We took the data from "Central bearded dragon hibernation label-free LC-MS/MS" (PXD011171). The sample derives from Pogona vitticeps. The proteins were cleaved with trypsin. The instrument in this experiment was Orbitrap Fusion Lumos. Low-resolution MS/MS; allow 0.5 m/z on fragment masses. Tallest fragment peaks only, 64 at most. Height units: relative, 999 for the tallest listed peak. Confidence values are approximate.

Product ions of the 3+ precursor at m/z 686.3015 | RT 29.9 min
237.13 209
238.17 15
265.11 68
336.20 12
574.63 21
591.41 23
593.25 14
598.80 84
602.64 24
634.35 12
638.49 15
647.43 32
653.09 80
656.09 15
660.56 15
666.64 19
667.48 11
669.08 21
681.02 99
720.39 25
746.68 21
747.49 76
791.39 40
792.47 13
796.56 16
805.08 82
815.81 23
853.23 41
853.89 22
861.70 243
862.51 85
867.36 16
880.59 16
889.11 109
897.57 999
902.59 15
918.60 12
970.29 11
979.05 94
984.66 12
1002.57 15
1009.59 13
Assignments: 591.41: y4, 720.39: y5, 791.39: y6, 602.64: y9^2, 861.70: y13^2, 574.63: y13^3, 265.11: b2, 237.13: a2, 792.47: y6 13C
Best hit: TYANDC[Carbamidomethyl]ERQKAEC[Carbamidomethyl]QQR (confident)
Molecular formula: C80H129N29O31S2; Matched intensity: 24%; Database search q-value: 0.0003; Source protein: Agrin (AGRN, A0A6J0SNG6); Position in protein: 446-461